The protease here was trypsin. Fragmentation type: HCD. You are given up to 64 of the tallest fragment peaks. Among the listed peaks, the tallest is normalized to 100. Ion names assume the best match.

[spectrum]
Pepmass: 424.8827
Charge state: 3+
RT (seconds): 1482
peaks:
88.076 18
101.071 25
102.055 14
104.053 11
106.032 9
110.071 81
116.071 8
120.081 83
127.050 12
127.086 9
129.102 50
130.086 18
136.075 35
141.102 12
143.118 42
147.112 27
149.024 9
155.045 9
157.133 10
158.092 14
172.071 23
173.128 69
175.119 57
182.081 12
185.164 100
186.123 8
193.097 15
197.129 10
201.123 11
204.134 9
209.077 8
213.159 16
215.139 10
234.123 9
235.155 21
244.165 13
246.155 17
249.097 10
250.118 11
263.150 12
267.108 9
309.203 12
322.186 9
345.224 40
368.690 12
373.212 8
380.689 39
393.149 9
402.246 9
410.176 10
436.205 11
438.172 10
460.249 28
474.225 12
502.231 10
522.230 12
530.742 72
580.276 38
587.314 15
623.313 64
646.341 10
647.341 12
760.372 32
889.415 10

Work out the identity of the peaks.
y_1 at 175.119; y_2 at 246.155; y_3 at 345.224; y_4 at 460.249; y_5 at 623.313; y_6 at 760.372; y_6^2 at 380.689; y_7 at 889.415; y_8^2 at 502.231; y_9^2 at 530.742; y_10^2 at 580.276; b_2 at 213.159; y_1-NH3 at 158.092; y_7-H2O^2 at 436.205; y_9-NH3^2 at 522.230; a_2 at 185.164; GN internal at 172.071; EH-H2O internal at 249.097; EH internal at 267.108; GNEH internal at 438.172; imm. E at 102.055; imm. H at 110.071; imm. Y at 136.075

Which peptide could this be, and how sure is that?
IVGNEHYDVAR (0.99)

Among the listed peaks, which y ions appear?
y1, y2, y3, y4, y5, y6, y7, y8, y9 and y10.

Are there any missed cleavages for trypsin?
No.